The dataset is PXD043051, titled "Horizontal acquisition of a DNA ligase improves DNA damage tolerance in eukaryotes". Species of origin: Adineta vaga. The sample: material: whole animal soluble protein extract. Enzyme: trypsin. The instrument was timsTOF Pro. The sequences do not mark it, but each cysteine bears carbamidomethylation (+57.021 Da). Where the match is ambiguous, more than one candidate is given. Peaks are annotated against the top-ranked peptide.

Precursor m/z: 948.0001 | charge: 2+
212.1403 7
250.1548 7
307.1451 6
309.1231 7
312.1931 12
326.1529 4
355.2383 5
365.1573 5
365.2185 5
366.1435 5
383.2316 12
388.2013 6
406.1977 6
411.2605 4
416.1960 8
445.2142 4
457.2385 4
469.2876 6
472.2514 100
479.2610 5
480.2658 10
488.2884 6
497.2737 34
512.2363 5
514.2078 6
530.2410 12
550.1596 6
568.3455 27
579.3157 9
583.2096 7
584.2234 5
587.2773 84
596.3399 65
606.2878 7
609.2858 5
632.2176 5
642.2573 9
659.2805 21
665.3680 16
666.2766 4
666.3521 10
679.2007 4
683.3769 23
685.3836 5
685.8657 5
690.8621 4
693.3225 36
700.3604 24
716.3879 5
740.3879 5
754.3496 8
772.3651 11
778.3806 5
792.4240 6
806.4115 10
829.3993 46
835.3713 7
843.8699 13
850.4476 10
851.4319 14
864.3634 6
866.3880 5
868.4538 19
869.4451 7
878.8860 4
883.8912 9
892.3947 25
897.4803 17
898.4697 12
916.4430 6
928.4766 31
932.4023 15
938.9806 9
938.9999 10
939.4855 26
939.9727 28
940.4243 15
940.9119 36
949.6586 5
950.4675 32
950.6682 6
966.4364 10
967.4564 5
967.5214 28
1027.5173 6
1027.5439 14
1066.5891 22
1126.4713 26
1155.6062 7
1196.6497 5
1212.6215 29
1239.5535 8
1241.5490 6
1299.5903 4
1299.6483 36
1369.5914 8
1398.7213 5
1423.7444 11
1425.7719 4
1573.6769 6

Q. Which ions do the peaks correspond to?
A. 472.2514 y4, 587.2773 y5, 700.3604 y6, 829.3993 y7, 928.4766 y8, 1027.5439 y9, 1155.6062 y10, 1212.6215 y11, 1299.6483 y12, 1398.7213 y13, 897.4803 y17++, 312.1931 b3, 383.2316 b4, 497.2737 b5, 596.3399 b6, 683.3769 b7, 740.3879 b8, 868.4538 b9, 967.5214 b10, 1066.5891 b11, 1423.7444 b14, 690.8621 y13-H2O++, 365.2185 b4-H2O, 479.2610 b5-H2O, 579.3157 b6-NH3, 665.3680 b7-H2O, 666.3521 b7-NH3, 850.4476 b9-H2O, 851.4319 b9-NH3, 568.3455 a6, 938.9999 p-H2O++, 939.4855 p-NH3++

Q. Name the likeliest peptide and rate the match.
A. TPLANVSGQVVEIDPEAR [near certain]